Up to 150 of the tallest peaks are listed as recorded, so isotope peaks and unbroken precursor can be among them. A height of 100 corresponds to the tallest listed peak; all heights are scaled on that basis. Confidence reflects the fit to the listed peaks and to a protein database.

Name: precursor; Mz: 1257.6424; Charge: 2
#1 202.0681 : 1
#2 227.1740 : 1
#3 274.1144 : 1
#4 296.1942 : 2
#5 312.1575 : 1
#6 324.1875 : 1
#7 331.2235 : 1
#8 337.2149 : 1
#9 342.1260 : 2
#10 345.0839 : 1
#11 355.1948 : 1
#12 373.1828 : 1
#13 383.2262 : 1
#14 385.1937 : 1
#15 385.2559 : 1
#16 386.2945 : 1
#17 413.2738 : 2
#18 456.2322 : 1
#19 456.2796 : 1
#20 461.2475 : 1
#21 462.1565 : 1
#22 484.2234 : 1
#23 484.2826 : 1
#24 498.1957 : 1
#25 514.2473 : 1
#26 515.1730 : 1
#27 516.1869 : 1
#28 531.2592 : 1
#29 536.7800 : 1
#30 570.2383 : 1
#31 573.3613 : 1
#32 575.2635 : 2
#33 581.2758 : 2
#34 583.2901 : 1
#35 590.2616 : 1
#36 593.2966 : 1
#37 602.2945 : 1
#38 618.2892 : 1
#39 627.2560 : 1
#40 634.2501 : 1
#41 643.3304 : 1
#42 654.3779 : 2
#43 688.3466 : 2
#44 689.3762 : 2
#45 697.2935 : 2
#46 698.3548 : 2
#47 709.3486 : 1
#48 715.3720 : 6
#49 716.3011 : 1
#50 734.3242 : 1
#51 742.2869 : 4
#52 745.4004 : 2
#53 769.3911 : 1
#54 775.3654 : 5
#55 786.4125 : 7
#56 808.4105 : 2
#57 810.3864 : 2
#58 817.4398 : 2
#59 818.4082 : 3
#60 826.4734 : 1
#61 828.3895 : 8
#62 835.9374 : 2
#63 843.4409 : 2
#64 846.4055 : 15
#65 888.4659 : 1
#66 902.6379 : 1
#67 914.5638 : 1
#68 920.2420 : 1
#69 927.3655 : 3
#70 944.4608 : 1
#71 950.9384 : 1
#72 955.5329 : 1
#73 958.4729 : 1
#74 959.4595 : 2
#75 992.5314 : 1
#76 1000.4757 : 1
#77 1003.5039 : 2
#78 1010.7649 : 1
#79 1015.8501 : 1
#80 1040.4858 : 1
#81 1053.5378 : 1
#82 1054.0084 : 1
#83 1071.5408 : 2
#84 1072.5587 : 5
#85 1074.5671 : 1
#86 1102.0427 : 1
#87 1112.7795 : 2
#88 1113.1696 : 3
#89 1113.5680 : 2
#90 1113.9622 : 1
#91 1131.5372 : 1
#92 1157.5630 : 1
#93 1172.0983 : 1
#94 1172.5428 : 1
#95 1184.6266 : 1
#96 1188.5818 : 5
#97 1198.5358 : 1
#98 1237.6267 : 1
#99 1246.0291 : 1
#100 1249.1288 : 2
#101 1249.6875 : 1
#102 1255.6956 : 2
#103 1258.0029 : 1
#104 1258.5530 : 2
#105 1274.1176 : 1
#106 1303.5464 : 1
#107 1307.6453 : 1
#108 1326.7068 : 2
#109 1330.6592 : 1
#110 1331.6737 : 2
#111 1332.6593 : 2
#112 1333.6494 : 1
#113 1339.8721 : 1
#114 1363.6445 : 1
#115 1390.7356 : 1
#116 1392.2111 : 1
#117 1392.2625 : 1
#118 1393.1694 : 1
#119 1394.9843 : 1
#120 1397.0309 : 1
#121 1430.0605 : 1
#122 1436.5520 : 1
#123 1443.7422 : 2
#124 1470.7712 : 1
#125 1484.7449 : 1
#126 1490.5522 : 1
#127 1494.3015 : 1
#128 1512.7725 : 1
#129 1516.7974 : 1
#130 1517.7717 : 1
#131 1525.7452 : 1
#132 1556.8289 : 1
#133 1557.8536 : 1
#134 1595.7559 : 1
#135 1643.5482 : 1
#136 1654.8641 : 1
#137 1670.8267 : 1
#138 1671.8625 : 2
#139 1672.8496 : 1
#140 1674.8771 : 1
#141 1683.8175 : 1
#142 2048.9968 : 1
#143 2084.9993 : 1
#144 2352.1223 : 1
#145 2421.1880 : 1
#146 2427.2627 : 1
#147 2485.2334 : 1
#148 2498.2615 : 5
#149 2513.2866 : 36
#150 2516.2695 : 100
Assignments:
- b8, 786.4125
- b7, 715.3720
- y10, 1188.5818
- b9, 843.4409
- b7-NH3, 698.3548
- y8, 1003.5039
- y15, 1671.8625
- parent-NH3²⁺, 1249.1288
- y6, 817.4398
- y9-H2O, 1113.5680
- y13, 1443.7422
- b11, 1071.5408
- b13, 1255.6956
- y5, 689.3762
- b14, 1326.7068
- b6, 602.2945
- y7, 888.4659
- b8-NH3, 769.3911
- b11-H2O, 1053.5378
- y19²⁺, 992.5314
- b12, 1184.6266
- y9, 1131.5372
- b5, 531.2592
- y12, 1330.6592
- b10, 958.4729
- y14, 1556.8289
Candidates, best first: {"ATMNLALAGDILAAGQDAQC[Carbamidomethyl]QLLR": 0.99}
Theoretical neutral mass: 2513.2730 Da
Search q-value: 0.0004
Neutral mass: 2513.270 Da
Stretches of unproven order: A1-L5, C20-R24

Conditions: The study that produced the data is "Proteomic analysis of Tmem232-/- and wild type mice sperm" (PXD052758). Organism(s): Mus musculus. Proteolysis: trypsin. Recorded on timsTOF Pro. Note that fragments of known charge are reported as if singly charged.